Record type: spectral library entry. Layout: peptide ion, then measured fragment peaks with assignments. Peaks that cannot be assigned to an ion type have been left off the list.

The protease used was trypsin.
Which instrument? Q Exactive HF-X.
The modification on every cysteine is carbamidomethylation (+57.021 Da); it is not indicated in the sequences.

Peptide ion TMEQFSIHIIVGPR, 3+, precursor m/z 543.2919
101.071	19	imm. Q
102.055	10	imm. E
110.071	15	imm. H
120.081	100	imm. F
175.119	23	y1
205.100	41	a2
233.095	14	b2
329.192	11	y3
396.246	17	y7²⁺
428.260	8	y4
541.344	24	y5
569.839	5	y10²⁺
625.357	12	y11-NH3²⁺
654.429	22	y6
689.384	11	y12-H2O²⁺
791.488	30	y7
904.579	5	y8
991.604	16	y9
1138.672	8	y10
P(correct): 0.99

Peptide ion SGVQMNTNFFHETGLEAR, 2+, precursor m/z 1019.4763
101.071	30	imm. Q
110.071	13	imm. H
112.087	7	imm. R-NH3
158.092	7	y1-NH3
175.119	38	y1
216.098	12	internal-NT
228.134	12	internal-VQ
244.129	45	b3
246.156	70	y2
260.106	10	internal-QM
372.187	37	b4
375.196	18	y3
503.228	12	b5
545.304	38	y5
600.244	7	b6-NH3
646.352	70	y6
701.285	8	b7-NH3
711.343	11	y12²⁺
718.315	9	b7
768.363	14	y13²⁺
775.394	59	y7
815.328	8	b8-NH3
825.368	11	y14-NH3²⁺
833.885	27	y14²⁺
888.903	14	y15-H2O²⁺
889.398	31	y15-NH3²⁺
897.909	21	y15²⁺
912.452	100	y8
979.430	9	b9
1010.472	37	precursor-H2O²⁺
1010.965	76	precursor-NH3²⁺
1059.522	100	y9
1206.591	60	y10
1263.552	15	b11
1320.633	54	y11
1421.679	59	y12
1535.724	85	y13
1666.768	46	y14
1777.783	7	y15-NH3
1792.785	11	b16
1794.817	7	y15
P(correct): 0.99